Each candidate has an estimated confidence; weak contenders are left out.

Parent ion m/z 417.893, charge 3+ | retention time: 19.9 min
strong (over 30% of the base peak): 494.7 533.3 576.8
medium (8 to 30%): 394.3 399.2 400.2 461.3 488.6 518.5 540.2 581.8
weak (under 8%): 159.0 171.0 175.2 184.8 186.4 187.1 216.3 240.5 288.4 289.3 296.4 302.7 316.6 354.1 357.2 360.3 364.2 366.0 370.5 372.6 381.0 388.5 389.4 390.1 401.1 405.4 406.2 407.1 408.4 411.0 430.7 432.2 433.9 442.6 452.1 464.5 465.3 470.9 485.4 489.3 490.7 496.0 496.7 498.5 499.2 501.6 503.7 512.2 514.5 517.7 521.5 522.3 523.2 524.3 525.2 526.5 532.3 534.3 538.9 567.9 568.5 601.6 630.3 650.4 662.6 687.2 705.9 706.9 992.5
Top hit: VSYDGKNDILK
Posterior probability: 0.99
Other contenders: none in contention
PTMs: none
Chemical formula: C55H90N14O19
Intensity explained: 45%
Organism: Trichococcus patagoniensis
Residues whose order the peaks leave open: G5-K11
Fragment assignments:
576.8  y(10)(2+)
533.3  y(9)(2+)
394.3  y(7)(2+)
488.6  y(4) or b(9)-17(2+)
452.1  y(8)(2+)
567.9  y(10)-18(2+)
187.1  b(2)
465.3  b(4)

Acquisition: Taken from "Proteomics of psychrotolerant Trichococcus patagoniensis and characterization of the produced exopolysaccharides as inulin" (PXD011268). The analysed material came from Trichococcus patagoniensis. Proteins were subjected to digestion with trypsin. Fragment spectra were generated by CID and measured on LTQ Orbitrap. Fragments were measured at unit resolution, so match them within 0.5 m/z.